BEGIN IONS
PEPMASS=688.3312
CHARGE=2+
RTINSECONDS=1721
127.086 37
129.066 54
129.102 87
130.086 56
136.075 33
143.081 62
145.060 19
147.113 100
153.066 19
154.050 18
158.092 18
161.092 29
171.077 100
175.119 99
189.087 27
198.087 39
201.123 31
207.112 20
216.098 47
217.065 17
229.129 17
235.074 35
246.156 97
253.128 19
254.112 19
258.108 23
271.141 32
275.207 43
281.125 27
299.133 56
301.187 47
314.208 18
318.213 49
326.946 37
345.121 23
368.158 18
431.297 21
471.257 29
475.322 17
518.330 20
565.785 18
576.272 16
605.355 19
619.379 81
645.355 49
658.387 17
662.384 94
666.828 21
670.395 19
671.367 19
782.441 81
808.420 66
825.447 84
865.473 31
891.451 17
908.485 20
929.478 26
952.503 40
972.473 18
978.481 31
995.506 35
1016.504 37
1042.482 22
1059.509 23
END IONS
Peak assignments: 129.066: b_2, 129.102: y_1-18, 130.086: y_1-17, 136.075: immonium Y, 147.113: y_1, 198.087: b_3-18, 216.098: b_3, 299.133: b_4-18, 301.187: y_2-17, 318.213: y_2, 431.297: y_3, 518.330: y_4, 605.355: y_5, 645.355: y_6-17, 662.384: y_6, 808.420: y_7-17, 825.447: y_7, 908.485: y_8-64, 972.473: y_8, 1042.482: y_9-17, 1059.509: y_9
Potential peptides: {"AGSTSM(+15.99)YGSSLK(+43.01)K": 0.90}
Formula: C56H94N16O22S
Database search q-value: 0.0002
Protein: Zn-dependent peptidase (GCM10007049_28900, A0A918UUJ1)
Neutral mass: 1374.648 Da

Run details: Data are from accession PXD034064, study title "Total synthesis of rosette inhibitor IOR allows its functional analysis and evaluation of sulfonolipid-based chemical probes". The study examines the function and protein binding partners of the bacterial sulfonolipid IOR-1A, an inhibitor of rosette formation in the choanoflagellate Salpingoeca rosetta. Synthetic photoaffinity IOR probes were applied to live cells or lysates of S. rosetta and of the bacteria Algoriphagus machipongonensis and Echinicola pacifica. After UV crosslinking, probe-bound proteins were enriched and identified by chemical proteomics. Photoaffinity probe (7.5 µM) labelling with UV crosslinking, then click chemistry to biotin-TAMRA. Streptavidin enrichment with on-bead trypsin/Lys-C digestion, or in-gel digestion. Nano-LC on a 50 cm C18 column, DDA on Q Exactive Plus/HF. The protein sample was treated with trypsin for digestion.